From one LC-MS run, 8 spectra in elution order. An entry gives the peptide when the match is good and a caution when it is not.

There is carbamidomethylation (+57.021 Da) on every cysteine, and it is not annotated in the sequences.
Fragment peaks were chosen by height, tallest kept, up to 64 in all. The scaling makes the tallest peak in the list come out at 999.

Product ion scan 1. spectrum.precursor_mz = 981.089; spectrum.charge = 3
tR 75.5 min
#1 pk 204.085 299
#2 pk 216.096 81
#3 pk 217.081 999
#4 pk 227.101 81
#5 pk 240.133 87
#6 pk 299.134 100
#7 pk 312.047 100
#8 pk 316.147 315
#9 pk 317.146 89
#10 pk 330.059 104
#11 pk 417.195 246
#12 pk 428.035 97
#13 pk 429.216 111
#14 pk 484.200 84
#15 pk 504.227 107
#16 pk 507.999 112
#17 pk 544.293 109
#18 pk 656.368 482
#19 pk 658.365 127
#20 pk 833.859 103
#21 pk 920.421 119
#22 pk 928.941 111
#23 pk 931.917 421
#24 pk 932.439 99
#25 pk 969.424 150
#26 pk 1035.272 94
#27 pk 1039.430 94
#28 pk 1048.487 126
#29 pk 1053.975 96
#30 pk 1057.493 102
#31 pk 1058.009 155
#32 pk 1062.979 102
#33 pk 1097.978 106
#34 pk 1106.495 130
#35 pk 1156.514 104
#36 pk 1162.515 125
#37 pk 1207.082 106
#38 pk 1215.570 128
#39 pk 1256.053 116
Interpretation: SEVTSQSGLSNSS(ph)DS(ph)LDSSTRPPSVTR (20%) or SEVTSQSGLS(ph)NSS(ph)DSLDSSTRPPSVTR (10%) or SEVTSQSGLS(ph)NS(ph)SDSLDSSTRPPSVTR (10%) or SEVTSQSGLSNS(ph)S(ph)DSLDSSTRPPSVTR (10%)
What each peak is (first sequence): 216.10: internal SQ, 217.08: b2, 299.13: internal TSQ-18, 316.15: b3, 317.15: internal TSQ, 417.20: b4, 504.23: b5, 544.29: y10^2, 656.37: y6, 1062.98: y20-98^2, 1106.50: y21-98^2

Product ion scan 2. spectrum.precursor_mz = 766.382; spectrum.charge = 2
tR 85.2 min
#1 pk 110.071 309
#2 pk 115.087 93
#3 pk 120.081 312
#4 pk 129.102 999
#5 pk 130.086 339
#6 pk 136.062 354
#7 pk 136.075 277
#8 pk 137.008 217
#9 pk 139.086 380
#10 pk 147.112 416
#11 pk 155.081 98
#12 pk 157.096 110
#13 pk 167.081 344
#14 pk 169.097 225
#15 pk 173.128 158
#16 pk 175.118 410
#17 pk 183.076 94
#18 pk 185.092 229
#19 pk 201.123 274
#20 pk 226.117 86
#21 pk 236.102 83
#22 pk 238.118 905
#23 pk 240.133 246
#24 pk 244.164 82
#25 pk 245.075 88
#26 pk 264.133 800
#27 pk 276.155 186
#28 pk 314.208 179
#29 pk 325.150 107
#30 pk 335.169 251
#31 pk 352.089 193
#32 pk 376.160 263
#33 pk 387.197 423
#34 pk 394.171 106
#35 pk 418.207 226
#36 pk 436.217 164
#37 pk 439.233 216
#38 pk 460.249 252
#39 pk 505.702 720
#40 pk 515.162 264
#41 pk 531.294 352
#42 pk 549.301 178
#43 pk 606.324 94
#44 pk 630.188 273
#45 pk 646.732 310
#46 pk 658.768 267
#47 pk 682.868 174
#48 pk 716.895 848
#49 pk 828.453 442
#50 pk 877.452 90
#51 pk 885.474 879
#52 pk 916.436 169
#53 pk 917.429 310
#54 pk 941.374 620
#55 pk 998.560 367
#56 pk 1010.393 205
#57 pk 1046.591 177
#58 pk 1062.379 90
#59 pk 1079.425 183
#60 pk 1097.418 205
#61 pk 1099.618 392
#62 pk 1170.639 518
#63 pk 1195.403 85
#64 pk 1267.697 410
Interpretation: S(ph)PPATLGPSLAPTSR (99%)
Formula: C63H107N18O24P
Matched intensity: 30%
Protein match: Phosphatidylinositol 4,5-bisphosphate 5-phosphatase A (INPP5J, F6QC29)
Residues: 145-159
What each peak is: 167.08: b2-98, 175.12: y1, 264.13: b3-98, 335.17: b4-98, 436.22: b5-98, 460.25: y4, 549.30: b6-98, 606.32: b7-98, 682.87: y14^2, 828.45: y8, 885.47: y9, 998.56: y10, 1099.62: y11, 1170.64: y12, 1267.70: y13

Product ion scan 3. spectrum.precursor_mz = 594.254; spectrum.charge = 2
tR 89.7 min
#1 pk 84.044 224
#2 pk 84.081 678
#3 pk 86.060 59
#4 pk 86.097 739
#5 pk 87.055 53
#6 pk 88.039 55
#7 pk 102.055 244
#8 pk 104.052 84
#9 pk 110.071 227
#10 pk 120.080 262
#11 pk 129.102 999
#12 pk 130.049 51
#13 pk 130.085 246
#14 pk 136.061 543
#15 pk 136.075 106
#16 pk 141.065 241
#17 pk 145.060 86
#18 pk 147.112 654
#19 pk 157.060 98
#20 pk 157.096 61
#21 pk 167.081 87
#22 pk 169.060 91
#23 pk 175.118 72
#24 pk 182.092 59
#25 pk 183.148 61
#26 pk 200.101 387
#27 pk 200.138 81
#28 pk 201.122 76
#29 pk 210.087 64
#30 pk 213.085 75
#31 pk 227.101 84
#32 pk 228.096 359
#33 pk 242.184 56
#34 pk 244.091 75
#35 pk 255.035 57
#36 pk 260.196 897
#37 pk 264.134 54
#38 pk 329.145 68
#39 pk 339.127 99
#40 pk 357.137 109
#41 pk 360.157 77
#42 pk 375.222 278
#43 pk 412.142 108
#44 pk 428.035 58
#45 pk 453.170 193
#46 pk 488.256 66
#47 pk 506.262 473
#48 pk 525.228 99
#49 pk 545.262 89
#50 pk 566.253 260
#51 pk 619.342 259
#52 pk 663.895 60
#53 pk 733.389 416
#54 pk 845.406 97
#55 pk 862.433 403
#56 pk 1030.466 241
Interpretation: SS(ph)AENIMDLK (75%) or S(ph)SAENIMDLK (20%)
What each peak is (first sequence): 84.04: immonium E-18, 84.08: immonium K-17, 86.10: immonium L/I, 87.06: immonium N, 88.04: immonium D, 102.06: immonium E, 104.05: immonium M, 129.10: y1-18, 130.09: y1-17, 147.11: y1, 157.06: b2-98, 228.10: b3-98, 242.18: y2-18, 244.09: internal EN, 255.04: b2, 260.20: y2, 357.14: b4-98, 360.16: internal IMD, 375.22: y3, 488.26: y4-18, 506.26: y4, 545.26: prec-98^2, 619.34: y5, 733.39: y6, 845.41: y7-17, 862.43: y7

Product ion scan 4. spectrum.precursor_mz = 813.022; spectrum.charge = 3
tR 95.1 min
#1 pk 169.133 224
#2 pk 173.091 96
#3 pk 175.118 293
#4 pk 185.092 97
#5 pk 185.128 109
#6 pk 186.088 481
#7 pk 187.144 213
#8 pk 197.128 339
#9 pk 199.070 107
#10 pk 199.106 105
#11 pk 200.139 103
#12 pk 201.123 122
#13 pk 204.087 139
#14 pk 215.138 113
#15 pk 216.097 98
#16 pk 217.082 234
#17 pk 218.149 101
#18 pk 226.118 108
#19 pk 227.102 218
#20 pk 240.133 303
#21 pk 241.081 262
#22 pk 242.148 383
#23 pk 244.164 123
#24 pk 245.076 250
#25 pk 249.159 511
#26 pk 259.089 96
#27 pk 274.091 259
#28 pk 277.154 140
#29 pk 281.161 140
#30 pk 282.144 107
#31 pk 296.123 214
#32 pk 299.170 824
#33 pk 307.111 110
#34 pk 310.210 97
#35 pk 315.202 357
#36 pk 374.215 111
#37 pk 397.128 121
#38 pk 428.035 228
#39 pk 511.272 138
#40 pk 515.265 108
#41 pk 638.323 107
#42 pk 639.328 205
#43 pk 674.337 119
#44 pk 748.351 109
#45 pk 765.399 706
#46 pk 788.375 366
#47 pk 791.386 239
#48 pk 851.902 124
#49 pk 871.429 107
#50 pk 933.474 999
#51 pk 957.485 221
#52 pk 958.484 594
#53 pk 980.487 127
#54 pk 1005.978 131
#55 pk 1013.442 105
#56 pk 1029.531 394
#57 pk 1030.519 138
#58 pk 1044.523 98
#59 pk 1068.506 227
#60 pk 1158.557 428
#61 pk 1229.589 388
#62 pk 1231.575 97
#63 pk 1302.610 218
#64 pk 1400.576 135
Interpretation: LYSSM(ox)S(ph)DTNLAEAGLNYHAQR (40%) or LYSS(ph)M(ox)SDTNLAEAGLNYHAQR (25%) or LYS(ph)SM(ox)SDTNLAEAGLNYHAQR (15%) or LYSSM(ox)SDT(ph)NLAEAGLNYHAQR (15%)
What each peak is (first sequence): 175.12: y1, 242.15: internal AGL, 249.16: a2, 277.15: b2, 299.17: internal NLA, 374.22: y3, 511.27: y4, 515.27: y9^2, 674.34: y5, 788.38: y6, 871.43: y16-98^2, 958.48: y8, 1029.53: y9, 1158.56: y10, 1229.59: y11

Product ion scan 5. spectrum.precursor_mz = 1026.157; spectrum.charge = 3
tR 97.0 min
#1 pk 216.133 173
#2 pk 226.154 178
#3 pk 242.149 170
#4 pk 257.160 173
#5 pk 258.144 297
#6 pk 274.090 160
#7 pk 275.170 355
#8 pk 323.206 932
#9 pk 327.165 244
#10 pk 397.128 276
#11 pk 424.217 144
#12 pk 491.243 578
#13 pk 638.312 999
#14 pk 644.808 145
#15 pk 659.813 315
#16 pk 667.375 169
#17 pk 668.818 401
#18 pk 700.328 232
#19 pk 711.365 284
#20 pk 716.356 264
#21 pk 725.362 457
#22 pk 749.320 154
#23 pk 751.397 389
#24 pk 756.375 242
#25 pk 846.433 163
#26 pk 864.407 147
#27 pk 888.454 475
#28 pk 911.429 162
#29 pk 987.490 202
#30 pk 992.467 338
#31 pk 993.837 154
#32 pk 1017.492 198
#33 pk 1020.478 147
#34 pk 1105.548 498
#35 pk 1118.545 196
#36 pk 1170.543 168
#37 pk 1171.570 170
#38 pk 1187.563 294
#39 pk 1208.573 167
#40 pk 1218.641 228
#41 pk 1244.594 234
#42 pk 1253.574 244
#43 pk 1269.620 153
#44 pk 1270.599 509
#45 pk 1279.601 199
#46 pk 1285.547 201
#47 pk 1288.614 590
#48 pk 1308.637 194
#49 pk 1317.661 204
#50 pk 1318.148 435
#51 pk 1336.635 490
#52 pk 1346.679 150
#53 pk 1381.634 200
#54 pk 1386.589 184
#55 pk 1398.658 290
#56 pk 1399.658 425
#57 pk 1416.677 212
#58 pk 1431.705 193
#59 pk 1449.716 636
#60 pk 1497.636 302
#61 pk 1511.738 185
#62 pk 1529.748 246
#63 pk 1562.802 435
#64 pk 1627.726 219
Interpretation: ESKPPKPADEEAGIIQTS(ph)TEHIFSEQK (95%)
Formula: C130H207N34O50P
Matched intensity: 66%
What each peak is: 216.13: internal SK, 226.15: internal KP, 242.15: internal IQ, 257.16: y2-18, 258.14: y2-17, 275.17: y2, 323.21: internal KPP, 327.17: b3-18, 424.22: b4-18, 491.24: y4, 638.31: y5, 644.81: y11-98^2, 659.81: b13-18^2, 667.38: b6, 668.82: b13^2, 716.36: b14-18^2, 725.36: b14^2, 749.32: y12-17^2, 751.40: y6, 888.45: y7, 911.43: y24^3, 1017.49: y8, 1020.48: prec-17^3, 1118.55: y9, 1187.56: y10-98, 1208.57: b11, 1279.60: b12, 1285.55: y10, 1288.61: y11-98, 1308.64: a13, 1317.66: y24-98^2, 1336.64: b13, 1386.59: y11, 1416.68: y12-98, 1431.71: b14-18, 1449.72: b14, 1529.75: y13-98, 1562.80: b15, 1627.73: y13

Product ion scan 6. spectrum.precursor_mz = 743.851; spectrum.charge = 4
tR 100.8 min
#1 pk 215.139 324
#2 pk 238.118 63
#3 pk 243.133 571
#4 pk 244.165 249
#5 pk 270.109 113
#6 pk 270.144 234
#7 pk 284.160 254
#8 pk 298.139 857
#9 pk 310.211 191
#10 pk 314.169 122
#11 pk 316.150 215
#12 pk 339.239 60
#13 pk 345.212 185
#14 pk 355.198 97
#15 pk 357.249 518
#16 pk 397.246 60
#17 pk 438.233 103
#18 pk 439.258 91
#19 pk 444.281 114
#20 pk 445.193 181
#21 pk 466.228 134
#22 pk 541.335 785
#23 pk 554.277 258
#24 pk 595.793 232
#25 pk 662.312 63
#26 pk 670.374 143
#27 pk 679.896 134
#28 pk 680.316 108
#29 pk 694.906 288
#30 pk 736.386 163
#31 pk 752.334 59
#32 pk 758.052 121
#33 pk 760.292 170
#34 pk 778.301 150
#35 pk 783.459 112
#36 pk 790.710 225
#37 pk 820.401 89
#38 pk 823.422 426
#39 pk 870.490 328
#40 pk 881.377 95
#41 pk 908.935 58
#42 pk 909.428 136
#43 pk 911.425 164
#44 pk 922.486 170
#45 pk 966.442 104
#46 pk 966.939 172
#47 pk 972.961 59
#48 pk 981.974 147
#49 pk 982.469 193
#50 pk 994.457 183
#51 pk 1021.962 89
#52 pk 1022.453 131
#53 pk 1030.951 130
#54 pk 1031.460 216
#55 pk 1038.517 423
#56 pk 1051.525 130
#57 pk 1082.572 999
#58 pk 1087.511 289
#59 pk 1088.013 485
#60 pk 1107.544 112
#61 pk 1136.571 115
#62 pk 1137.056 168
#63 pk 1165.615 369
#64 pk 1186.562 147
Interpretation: DSLEASPVLEDNSSHKT(ph)PDSLEPSPLK (70%) or DSLEASPVLEDNSS(ph)HKTPDSLEPSPLK (15%) or DSLEASPVLEDNS(ph)SHKTPDSLEPSPLK (15%)
What each peak is (first sequence): 215.14: internal LE-28, 243.13: internal LE, 284.16: internal SPV, 298.14: b3-18, 310.21: internal PVL, 314.17: internal LEA, 316.15: b3, 339.24: y3-18, 355.20: internal ASPV, 357.25: y3, 397.25: internal SPVL, 439.26: internal PVLE, 444.28: y4, 445.19: b4, 541.34: y5, 670.37: y6, 783.46: y7, 790.71: y21^3, 870.49: y8, 908.94: y16^2, 966.44: y17^2, 966.94: y17^2 13C, 981.97: y18-98^2, 982.47: y18-98^2 13C, 1021.96: y18-18^2, 1022.45: y18-17^2, 1030.95: y18^2, 1031.46: y18^2 13C, 1038.52: y19-98^2, 1082.57: y10, 1087.51: y19^2, 1088.01: y19^2 13C, 1136.57: y21-98^2, 1165.62: y11-98

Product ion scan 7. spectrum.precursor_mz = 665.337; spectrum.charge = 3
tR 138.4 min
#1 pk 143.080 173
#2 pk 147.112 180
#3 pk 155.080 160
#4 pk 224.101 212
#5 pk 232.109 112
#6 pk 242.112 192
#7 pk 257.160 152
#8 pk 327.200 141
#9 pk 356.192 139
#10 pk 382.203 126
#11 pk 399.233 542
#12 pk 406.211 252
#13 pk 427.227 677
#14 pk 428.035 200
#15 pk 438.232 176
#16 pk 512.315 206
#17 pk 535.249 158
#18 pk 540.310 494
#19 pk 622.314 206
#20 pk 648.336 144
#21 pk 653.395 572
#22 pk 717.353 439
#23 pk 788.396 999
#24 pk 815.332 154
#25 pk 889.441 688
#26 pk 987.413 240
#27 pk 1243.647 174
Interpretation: AAGGGLILPGSLTAS(ph)LECVK (99%)
Formula: C83H145N22O30PS
Matched intensity: 85%
Protein match: APC membrane recruitment protein 2 (AMER2, F7HQM9)
Residues: 217-236
What each peak is: 143.08: b2, 147.11: y1, 155.08: internal PG, 224.10: internal PGS-18, 242.11: internal PGS, 399.23: a6, 406.21: y3, 427.23: b6, 512.32: a7, 535.25: y4, 540.31: b7, 622.31: y12-98^2, 648.34: y5, 653.40: b8, 717.35: y6-98, 788.40: y7-98, 815.33: y6, 889.44: y8-98, 987.41: y8

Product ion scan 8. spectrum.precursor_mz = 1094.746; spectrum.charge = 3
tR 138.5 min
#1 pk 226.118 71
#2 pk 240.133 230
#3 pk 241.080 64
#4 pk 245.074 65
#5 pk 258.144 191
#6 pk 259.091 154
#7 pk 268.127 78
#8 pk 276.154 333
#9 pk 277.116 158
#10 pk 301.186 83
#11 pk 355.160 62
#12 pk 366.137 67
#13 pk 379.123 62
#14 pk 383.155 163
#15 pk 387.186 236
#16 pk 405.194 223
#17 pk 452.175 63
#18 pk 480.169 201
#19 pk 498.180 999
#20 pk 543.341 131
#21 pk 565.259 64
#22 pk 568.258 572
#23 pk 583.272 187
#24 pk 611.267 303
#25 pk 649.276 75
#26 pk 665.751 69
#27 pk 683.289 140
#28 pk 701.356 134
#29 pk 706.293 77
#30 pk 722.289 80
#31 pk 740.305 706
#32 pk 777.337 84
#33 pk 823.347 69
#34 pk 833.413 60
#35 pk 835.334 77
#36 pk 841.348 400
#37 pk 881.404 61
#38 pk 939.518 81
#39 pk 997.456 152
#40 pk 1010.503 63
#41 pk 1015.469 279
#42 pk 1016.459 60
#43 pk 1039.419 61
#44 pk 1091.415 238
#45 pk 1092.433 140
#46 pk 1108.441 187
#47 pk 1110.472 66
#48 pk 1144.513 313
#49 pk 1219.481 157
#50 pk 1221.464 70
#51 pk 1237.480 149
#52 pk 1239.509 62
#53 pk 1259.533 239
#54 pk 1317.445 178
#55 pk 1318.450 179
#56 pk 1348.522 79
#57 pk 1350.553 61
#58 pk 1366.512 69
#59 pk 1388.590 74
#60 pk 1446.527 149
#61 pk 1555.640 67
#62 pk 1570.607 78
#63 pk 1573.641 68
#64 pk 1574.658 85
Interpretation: (pyro)-QGVDDIEKFEDEGAGFEES(ph)S(ph)ETGDYEEK (98%)
Formula: C132H190N30O64P2
Matched intensity: 67%
What each peak is: 240.13: a3, 241.08: internal EE-18, 245.07: internal ED, 258.14: y2-18, 259.09: internal EE, 268.13: b3, 276.15: y2, 277.12: internal FE, 355.16: a4, 383.16: b4, 387.19: y3-18, 405.19: y3, 480.17: b5-18, 498.18: b5, 568.26: y4, 583.27: a6, 611.27: b6, 683.29: y5, 722.29: b7-18, 740.31: b7, 823.35: y7-18, 841.35: y7, 997.46: b9-18, 1015.47: b9, 1039.42: y9-98, 1144.51: b10, 1259.53: b11, 1388.59: b12, 1555.64: b15-18, 1573.64: b15

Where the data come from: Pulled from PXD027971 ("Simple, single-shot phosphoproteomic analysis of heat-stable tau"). The study's record names Macaca mulatta and Rattus norvegicus. Sample conditions: material: dorsolateral prefrontal cortex; time: 7 years of age; age group: young; extract: heat-stable fraction, TiO2 phosphopeptide enrichment. Protease: trypsin. The instrument used was Q Exactive.